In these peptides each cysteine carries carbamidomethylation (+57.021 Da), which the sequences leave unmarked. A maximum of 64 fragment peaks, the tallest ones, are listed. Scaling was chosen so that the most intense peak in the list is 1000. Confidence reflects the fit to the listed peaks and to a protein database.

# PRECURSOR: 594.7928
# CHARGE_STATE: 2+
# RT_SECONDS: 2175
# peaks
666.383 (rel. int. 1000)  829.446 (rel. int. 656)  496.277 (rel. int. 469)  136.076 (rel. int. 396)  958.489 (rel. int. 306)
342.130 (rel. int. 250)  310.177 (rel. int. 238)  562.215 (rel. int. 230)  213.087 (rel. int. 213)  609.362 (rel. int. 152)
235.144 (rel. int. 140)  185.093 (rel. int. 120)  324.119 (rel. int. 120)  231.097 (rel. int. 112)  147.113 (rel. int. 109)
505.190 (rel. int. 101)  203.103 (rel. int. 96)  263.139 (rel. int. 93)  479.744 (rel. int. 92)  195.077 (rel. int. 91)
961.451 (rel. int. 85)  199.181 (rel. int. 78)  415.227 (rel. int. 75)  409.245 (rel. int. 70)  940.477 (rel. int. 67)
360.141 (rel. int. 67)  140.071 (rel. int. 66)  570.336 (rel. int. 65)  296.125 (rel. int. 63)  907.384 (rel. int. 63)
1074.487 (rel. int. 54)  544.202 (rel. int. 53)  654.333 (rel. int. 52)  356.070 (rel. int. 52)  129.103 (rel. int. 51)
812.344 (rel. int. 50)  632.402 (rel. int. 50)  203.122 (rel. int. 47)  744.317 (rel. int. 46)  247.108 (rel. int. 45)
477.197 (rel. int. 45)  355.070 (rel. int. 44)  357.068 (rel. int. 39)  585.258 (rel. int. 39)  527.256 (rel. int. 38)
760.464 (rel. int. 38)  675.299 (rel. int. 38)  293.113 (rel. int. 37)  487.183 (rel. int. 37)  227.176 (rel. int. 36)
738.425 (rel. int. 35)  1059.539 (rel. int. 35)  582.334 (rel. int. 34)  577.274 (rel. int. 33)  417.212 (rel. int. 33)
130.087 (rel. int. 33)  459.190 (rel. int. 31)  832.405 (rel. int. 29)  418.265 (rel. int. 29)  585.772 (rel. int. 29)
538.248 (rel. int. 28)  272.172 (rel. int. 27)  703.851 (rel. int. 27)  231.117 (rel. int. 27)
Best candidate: ETEYGLSVYK
Estimated confidence: high
Modifications: none
Elemental formula: C54H81N11O19
Monoisotopic mass: 1187.5710 Da
Error: +0.0 ppm
From protein: DNA replication licensing factor MCM3 (MCM3, P25205)
Protein's organism: Homo sapiens
Order taken from the database: none
Ions assigned: 147.113 -> y1, 310.177 -> y2, 409.245 -> y3, 496.277 -> y4, 609.362 -> y5, 666.383 -> y6, 829.446 -> y7, 415.227 -> y7^2, 958.489 -> y8, 479.744 -> y8^2, 1059.539 -> y9, 231.097 -> b2, 360.141 -> b3, 129.103 -> y1-18, 130.087 -> y1-17, 940.477 -> y8-18, 213.087 -> b2-18, 342.130 -> b3-18, 505.190 -> b4-18, 562.215 -> b5-18, 675.299 -> b6-18, 203.103 -> a2, 235.144 -> int(VY-28), 263.139 -> int(VY), 293.113 -> int(EY), 136.076 -> Imm-Y

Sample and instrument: organism=Homo sapiens. MS2 fragmentation method: HCD.